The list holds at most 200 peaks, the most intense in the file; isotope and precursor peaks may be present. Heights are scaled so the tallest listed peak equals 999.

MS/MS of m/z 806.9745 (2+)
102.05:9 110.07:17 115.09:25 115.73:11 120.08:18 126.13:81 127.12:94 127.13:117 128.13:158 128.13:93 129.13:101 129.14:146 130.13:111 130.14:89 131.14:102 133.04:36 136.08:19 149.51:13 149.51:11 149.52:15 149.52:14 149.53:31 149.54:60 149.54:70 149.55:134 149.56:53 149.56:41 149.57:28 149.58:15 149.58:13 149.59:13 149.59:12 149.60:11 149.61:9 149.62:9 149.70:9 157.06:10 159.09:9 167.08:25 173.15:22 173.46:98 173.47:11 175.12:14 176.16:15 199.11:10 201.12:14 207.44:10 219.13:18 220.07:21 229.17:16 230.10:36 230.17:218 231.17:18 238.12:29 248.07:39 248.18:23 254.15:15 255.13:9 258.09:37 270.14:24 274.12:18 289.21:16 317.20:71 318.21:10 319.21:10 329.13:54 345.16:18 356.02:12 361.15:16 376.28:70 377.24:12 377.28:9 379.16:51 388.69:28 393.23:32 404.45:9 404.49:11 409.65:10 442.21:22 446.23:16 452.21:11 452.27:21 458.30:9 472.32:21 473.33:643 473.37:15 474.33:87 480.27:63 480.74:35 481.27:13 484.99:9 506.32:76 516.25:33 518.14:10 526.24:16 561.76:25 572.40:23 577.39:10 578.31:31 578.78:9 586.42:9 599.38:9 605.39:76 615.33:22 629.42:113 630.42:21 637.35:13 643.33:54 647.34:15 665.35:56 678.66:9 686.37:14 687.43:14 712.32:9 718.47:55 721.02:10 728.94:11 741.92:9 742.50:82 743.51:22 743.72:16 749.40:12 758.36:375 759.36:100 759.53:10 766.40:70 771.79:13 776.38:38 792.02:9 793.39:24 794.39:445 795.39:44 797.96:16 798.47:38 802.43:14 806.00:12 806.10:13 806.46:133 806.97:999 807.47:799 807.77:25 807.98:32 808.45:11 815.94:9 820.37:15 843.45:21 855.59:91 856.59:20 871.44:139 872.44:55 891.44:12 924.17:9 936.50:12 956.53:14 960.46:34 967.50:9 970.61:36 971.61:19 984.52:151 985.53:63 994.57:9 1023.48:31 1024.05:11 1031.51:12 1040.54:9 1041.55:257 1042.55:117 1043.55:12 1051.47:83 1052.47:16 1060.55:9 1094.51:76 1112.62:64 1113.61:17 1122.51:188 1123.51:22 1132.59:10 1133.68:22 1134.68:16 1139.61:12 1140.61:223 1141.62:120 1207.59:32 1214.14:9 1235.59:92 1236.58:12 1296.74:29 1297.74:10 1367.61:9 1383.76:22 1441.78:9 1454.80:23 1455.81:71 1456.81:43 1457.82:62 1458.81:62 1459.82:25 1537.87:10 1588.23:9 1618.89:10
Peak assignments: 126.13 reporter | 127.12 reporter | 127.13 reporter | 128.13 reporter | 128.13 reporter | 129.13 reporter | 129.14 reporter | 130.13 reporter | 130.14 reporter | 131.14 reporter | 136.08 imm Y | 230.17 cleaved tag | 231.17 cleaved tag 13C | 254.15 int GVP | 289.21 a1 | 317.20 b1 | 376.28 y1 | 377.28 y1 13C | 452.27 a2 | 473.33 y2 | 474.33 y2 13C | 480.27 b2 | 481.27 b2 13C | 572.40 y3 | 615.33 a3 | 629.42 y4 | 630.42 y4 13C | 643.33 b3 | 742.50 y5 | 743.51 y5 13C | 758.36 b4 | 759.36 b4 13C | 797.96 precursor-H2O 2+ | 806.97 precursor 2+ | 843.45 a5 | 855.59 y6 | 856.59 y6 13C | 871.44 b5 | 872.44 b5 13C | 956.53 a6 | 970.61 y7 | 971.61 y7 13C | 984.52 b6 | 985.53 b6 13C | 1041.55 b7 | 1042.55 b7 13C | 1043.55 b7 13C2 | 1112.62 a8 | 1113.61 a8 13C | 1133.68 y8 | 1134.68 y8 13C | 1140.61 b8 | 1141.62 b8 13C | 1296.74 y9 | 1297.74 y9 13C
Assignment: (tmt)-SYYDILGVPK(tmt) [high, 99%]
PTMs: a TMT 6/10/11-plex tag on the N-terminus and a TMT 6/10/11-plex tag on K10 | Calculated monoisotopic mass: 1611.9278 Da | Mass error: +4.1 ppm | Intensity explained: 53% | Backbone bonds with an ion: 9 of 9 | Protein: DnaJ homolog subfamily B member 9 (DNAJB9, Q9UBS3) | Location: 26-35 | Precursor neutral mass: 1611.934 Da

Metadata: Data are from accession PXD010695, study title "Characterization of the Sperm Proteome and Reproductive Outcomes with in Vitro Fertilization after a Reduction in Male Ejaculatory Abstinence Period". Taxonomy: Homo sapiens. Enzyme used for proteolysis: trypsin. Spectra were acquired by HCD fragmentation; the instrument was Orbitrap Fusion.